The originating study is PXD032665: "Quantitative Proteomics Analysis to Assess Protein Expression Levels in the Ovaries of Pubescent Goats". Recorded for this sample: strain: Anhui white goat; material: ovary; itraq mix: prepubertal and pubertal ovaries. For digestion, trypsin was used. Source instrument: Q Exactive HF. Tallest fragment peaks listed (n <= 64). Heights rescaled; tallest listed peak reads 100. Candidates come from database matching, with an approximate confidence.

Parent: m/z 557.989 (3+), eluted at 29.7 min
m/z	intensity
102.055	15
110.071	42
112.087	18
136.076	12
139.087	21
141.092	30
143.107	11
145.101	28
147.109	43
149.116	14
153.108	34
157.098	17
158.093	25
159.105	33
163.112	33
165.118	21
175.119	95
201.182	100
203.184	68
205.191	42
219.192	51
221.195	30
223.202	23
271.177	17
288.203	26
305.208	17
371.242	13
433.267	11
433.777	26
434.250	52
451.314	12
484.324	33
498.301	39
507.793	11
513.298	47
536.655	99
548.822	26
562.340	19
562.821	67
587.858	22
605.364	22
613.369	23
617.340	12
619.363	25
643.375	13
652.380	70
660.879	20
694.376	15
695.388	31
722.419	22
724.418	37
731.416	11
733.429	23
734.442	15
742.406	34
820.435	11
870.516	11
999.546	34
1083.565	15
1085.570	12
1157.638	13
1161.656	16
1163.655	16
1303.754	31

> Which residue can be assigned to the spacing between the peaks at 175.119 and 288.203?
The spacing comes out at 113.084. That corresponds to leucine or isoleucine (L/I), residue mass 113.084.

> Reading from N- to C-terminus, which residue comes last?
R (arginine).

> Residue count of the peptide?
8 residues.

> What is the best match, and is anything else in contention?
* (itraq8)-EK(itraq8)EELM(ox)LR [99%]

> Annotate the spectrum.
  102.055 E immonium
  112.087 R-NH3 immonium
  158.093 y1-NH3
  175.119 y1
  271.177 y2-NH3
  288.203 y2
  433.777 b2++
  434.250 b1
  484.324 y4-CH4SO
  498.301 b3++
  536.655 parent-CH4SO+++
  562.821 b4++
  619.363 b5++
  742.406 y6-CH4SO

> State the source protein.
FERM domain-containing protein (A0A8C2NYH4), residues 350 to 357; number of other genes with the same peptide: 3.

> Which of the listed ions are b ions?
b1, b2, b3, b4 and b5.

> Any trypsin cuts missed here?
1 (after K2).